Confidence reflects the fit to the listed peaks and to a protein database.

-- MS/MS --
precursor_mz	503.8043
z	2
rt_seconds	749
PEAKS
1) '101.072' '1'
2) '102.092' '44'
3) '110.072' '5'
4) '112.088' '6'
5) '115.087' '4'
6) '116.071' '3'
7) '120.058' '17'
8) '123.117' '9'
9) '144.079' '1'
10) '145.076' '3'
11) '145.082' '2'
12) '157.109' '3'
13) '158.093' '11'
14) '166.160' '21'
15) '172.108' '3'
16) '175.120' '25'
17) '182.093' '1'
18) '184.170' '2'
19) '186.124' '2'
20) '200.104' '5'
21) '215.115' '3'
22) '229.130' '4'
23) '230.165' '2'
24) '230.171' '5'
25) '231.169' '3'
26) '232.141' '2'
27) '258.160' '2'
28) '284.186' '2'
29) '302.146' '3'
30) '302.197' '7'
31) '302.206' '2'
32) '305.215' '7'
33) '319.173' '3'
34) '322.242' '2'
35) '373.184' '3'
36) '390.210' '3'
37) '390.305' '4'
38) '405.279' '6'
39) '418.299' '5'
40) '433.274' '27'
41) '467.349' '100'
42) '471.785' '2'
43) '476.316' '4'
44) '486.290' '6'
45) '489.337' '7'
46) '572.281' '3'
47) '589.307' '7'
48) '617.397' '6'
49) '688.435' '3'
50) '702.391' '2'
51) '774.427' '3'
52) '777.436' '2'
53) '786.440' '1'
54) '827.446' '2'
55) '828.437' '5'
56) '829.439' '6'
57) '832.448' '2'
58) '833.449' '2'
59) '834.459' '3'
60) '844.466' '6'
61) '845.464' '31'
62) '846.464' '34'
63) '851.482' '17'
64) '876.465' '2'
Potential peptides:
- (+304.21)-IAQASGR, probability 99%
Mods: a TMTpro tag on the N-terminus | Elemental formula: C36[13C]7H76N12[15N]2O13 | Error: +4.8 ppm | Matched intensity: 20% | Bonds covered: 6 of 6 | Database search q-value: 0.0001 | Order taken from the database: none
Ions assigned:
101.072: imm(Q)
112.088: imm(R-NH3)
157.109: y1-H2O
158.093: y1-NH3
175.120: y1
215.115: y2-NH3
232.141: y2
302.146: y3-NH3
305.215: cleaved tag
319.173: y3
373.184: y4-NH3
390.210: y4
390.305: a1
418.299: b1
489.337: b2
572.281: y6-NH3
589.307: y6
617.397: b3
688.435: b4

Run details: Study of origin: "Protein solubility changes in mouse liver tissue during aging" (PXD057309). Derived from Mus musculus. Sample details: run type: fraction series; material: liver; fraction: 31. Digested with trypsin. Acquisition details: instrument Orbitrap Exploris 480, fragmentation HCD.